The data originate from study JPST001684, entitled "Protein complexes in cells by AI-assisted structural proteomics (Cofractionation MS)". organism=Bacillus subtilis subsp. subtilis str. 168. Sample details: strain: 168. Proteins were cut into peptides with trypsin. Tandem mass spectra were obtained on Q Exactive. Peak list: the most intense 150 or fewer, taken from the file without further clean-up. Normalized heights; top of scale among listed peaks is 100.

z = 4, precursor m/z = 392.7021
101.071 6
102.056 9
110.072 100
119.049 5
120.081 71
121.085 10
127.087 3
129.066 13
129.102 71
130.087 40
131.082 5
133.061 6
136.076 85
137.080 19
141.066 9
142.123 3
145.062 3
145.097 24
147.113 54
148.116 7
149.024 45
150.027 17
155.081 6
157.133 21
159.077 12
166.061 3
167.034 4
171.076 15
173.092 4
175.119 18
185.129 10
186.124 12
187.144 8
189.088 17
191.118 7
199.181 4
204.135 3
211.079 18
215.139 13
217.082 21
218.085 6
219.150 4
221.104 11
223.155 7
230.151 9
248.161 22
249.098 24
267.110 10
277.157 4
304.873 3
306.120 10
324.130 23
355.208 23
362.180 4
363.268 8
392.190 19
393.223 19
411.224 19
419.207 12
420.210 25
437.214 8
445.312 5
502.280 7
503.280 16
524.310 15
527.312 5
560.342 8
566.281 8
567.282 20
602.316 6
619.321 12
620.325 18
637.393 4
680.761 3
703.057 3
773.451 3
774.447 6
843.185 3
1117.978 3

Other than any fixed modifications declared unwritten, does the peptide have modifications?
No, none.

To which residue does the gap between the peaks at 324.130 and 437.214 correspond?
The residue mass of leucine or isoleucine (L/I) is 113.084, which matches the gap of 113.084.

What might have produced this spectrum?
#1 GEHINDQHIIYTK [99%]

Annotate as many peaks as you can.
147.113: y1 +K | 248.161: y2 +T | 411.224: y3 +Y | 524.310: y4 +I | 637.393: y5 +I | 774.447: y6 +H | 324.130: b3 +GEH | 437.214: b4 +I | 129.102: y1-H2O | 130.087: y1-NH3 | 230.151: y2-H2O | 306.120: b3-H2O | 419.207: b4-H2O | 159.077: a2 | 101.071: Imm-Q | 102.056: Imm-E | 110.072: Imm-H | 136.076: Imm-Y | 137.080: Imm-Y isotope | 148.116: y1 isotope

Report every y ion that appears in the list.
y1, y2, y3, y4, y5 and y6.